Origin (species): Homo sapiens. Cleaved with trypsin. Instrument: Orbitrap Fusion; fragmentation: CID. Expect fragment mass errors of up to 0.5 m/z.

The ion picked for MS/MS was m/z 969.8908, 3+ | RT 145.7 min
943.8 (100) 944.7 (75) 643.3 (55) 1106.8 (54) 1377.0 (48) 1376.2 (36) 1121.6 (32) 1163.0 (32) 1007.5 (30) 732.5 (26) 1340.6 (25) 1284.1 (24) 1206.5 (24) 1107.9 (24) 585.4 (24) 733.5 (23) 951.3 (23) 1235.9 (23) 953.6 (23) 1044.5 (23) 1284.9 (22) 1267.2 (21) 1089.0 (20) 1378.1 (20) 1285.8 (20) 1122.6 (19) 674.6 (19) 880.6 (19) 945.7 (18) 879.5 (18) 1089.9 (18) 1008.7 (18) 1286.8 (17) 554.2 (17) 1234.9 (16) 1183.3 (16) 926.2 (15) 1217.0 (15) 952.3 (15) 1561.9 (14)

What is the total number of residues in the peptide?
Peptide length = 17 residues.

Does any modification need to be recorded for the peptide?
Yes - a TMT 6/10/11-plex tag on the N-terminus, a TMT 6/10/11-plex tag on K16 and a TMT 6/10/11-plex tag on K17.

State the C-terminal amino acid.
Lysine, i.e. K.

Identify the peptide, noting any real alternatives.
(+229.16)-LLEFFQNYFEIQYPLK(+229.16)K(+229.16)
Estimated probability: 99%

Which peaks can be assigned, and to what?
m/z 943.8: y4
m/z 1106.8: y5 +Y
m/z 1234.9: y6 +Q
m/z 674.6: y7++ +I
m/z 951.3: y11++
m/z 1089.0: y13++ +FQ
m/z 585.4: b3 +(+229.16)-LLE
m/z 732.5: b4 +F
m/z 879.5: b5 +F
m/z 1007.5: b6 +Q
m/z 1121.6: b7 +N
m/z 643.3: b8++ +Y
m/z 1267.2: b16++
m/z 944.7: y4 M+1
m/z 1107.9: y5 M+1
m/z 1122.6: b7 M+1

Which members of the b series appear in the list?
b3, b4, b5, b6, b7, b8 and b16.